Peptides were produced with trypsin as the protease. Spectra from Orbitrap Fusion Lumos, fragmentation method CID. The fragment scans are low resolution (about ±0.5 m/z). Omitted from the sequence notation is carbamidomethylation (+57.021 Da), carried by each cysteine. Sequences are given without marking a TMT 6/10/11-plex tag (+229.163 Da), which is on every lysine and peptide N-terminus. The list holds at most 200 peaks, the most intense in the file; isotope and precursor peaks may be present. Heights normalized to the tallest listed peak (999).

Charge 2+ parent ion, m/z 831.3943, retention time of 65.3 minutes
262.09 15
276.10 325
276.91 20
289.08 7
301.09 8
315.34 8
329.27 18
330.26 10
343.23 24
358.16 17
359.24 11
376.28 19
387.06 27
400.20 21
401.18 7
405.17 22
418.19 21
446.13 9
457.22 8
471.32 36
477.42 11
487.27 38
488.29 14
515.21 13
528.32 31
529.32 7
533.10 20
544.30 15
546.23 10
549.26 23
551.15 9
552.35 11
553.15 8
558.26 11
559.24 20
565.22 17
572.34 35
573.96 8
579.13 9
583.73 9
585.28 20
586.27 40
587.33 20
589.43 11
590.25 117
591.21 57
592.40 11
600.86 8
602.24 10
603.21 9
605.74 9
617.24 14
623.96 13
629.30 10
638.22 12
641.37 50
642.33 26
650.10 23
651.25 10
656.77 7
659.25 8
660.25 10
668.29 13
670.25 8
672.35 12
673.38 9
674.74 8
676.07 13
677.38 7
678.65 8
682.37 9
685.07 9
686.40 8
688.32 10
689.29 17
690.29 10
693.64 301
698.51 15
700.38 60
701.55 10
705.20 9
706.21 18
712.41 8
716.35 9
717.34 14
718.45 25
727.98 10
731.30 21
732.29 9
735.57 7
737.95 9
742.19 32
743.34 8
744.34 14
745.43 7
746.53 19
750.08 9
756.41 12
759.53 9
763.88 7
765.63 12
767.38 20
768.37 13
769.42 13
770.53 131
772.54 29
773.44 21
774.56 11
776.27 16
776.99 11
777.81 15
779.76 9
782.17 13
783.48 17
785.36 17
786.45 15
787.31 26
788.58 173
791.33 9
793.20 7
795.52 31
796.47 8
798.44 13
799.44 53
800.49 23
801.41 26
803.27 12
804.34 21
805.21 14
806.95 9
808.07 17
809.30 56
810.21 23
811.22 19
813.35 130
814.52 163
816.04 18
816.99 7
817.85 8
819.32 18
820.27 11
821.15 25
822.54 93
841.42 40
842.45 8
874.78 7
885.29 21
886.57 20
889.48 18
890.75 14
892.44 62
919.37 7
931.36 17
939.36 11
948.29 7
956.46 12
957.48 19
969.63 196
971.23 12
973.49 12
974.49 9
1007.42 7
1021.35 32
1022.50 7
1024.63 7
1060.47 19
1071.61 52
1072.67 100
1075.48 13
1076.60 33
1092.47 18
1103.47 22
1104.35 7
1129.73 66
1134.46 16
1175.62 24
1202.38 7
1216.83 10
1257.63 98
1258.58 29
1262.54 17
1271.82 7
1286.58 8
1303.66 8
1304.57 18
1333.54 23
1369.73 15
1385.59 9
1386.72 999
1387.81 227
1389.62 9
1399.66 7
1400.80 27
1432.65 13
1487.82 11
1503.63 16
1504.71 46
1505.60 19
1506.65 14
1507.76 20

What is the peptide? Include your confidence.
VAQLEAQCQEPC
Confidence: secure

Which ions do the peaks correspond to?
276.10 -> y2, 405.17 -> y3, 693.64 -> y5, 892.44 -> y7, 1021.35 -> y8, 1333.54 -> y11, 400.20 -> b2, 528.32 -> b3, 641.37 -> b4, 770.53 -> b5, 841.42 -> b6, 969.63 -> b7, 1129.73 -> b8, 1257.63 -> b9, 1386.72 -> b10, 804.34 -> y6-NH3, 822.54 -> precursor-H2O²⁺, 401.18 -> b2 isotope, 529.32 -> b3 isotope, 642.33 -> b4 isotope, 805.21 -> y6-NH3 isotope, 842.45 -> b6 isotope, 1022.50 -> y8 isotope, 1258.58 -> b9 isotope, 1387.81 -> b10 isotope

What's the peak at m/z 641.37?
m/z 641.37 is due to b4, that is, the first 4 residues (VAQL), charge 1+.

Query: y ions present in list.
y2, y3, y5, y7, y8 and y11.

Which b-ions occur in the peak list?
b2, b3, b4, b5, b6, b7, b8, b9 and b10.

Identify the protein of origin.
Fibrinogen gamma chain (FGG, P02679), residues 154 to 165.